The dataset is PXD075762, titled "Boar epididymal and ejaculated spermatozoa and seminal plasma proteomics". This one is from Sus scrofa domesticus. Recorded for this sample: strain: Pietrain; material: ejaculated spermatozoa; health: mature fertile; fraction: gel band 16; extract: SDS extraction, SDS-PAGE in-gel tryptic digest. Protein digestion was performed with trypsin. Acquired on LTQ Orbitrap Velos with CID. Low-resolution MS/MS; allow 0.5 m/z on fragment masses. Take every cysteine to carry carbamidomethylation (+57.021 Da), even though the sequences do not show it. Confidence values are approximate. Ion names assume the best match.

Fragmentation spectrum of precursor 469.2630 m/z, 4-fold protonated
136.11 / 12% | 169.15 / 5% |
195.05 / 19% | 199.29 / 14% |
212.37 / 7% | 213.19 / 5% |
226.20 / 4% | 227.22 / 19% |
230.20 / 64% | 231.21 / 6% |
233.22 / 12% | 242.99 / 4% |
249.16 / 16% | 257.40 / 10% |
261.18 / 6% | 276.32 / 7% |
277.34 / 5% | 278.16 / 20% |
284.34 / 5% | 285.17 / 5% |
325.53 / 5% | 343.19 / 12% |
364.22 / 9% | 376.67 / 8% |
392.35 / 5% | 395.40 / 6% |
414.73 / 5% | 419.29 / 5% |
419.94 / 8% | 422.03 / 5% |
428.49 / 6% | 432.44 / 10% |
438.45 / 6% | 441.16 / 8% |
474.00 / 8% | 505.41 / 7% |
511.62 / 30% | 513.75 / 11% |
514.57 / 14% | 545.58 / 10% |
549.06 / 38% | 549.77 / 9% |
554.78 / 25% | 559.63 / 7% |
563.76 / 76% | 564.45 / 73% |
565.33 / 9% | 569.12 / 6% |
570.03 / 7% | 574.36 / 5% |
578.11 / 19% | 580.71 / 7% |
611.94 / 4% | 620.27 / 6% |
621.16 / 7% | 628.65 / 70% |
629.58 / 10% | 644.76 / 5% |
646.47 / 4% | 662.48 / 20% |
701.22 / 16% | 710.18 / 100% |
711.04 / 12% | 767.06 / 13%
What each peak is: y4(2+) = 257.40, y7(2+) = 432.44, y9(2+) = 578.11, y10(2+) = 628.65, y11(2+) = 710.18, y11(3+) = 474.00, y12(3+) = 511.62, y13(3+) = 549.06, b2 = 230.20, b3 = 343.19, Imm-Y = 136.11
Suggested sequence: TQILYTQYHVNPLRK, probability 95%
Modified residues: none | Elemental formula: C86H136N24O23 | Monoisotopic mass: 1873.0210 Da | Intensity explained: 38% | Backbone bonds with an ion: 7 of 14 | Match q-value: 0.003 | Measured neutral mass: 1873.023 Da